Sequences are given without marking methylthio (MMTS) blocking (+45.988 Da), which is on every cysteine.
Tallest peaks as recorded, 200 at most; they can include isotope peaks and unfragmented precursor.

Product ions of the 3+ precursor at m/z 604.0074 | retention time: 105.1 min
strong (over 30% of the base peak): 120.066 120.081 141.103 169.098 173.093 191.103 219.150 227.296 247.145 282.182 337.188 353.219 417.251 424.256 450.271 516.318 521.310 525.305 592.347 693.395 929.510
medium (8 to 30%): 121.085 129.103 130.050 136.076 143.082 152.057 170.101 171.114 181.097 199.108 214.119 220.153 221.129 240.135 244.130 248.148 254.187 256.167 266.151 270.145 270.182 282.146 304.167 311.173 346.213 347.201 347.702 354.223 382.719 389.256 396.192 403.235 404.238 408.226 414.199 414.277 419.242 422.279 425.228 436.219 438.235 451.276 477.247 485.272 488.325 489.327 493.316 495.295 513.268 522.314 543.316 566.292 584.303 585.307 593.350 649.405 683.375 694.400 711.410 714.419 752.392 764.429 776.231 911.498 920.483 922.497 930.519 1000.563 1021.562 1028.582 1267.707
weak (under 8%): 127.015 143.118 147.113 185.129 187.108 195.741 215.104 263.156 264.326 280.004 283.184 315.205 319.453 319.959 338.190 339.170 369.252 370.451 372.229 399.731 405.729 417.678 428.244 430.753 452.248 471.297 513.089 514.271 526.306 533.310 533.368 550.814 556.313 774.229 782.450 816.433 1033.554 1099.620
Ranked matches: {"VFVGLPTTGGVAPAPAIAAT": 0.99}
Mods: none; Molecular formula: C84H136N20O24; Theoretical neutral mass: 1809.0036 Da; Share of listed intensity explained: 57%; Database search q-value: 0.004; Organism: Arabidopsis thaliana; Precursor neutral mass: 1809.000 Da; Peptide ends: one end was not made by the enzyme
Peak labels: 219.150: a(2); 247.145: b(2); 120.081: imm F; 120.066: y(1); 337.188: internal-APAP; 521.310: internal-PAPAIA; 353.219: internal-APAI; 282.182: internal-PAI; 191.103: y(2); 424.256: internal-PAIAA; 450.271: internal-PAPAI; 693.395: y(8)-H2O; 173.093: y(2)-H2O; 516.318: b(5); 525.305: y(6)-H2O; 417.251: internal-FVGL; 929.510: b(10); 513.268: internal-PTTGGV; 488.325: a(5); 403.235: b(4); 270.182: internal-VGL; 244.130: y(3)-H2O; 240.135: internal-APA; 1028.582: b(11); 930.519: b(10) 13C; 543.316: y(6); 304.167: internal-FVG; 414.199: internal-PTTGG; 711.410: y(8); 266.151: internal-PAP; 220.153: a(2) 13C; 451.276: internal-PAPAI 13C; 694.400: y(8)-H2O 13C; 764.429: y(9)-H2O; 248.148: b(2) 13C; 489.327: a(5) 13C; 214.119: internal-GGV; 354.223: internal-APAI 13C; 522.314: internal-PAPAIA 13C; 121.085: imm F 13C; 911.498: b(10)-H2O; 714.419: b(7); 404.238: b(4) 13C; 1267.707: b(14); 346.213: b(3); 256.167: internal-AIA; 782.450: y(9); 338.190: internal-APAP 13C; 526.306: y(6)-H2O 13C; 1099.620: b(12); 283.184: internal-PAI 13C; 514.271: internal-PTTGGV 13C

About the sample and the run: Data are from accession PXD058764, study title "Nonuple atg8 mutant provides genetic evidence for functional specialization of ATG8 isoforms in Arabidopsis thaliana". Taxonomy: Arabidopsis thaliana. The sample: strain: Col-0; material: seedlings, 7-day-old; extract: streptavidin pull-down of biotinylated proteins, on-bead trypsin digest. The peptides result from digestion with trypsin. Run on Orbitrap Exploris 480, fragmented with HCD.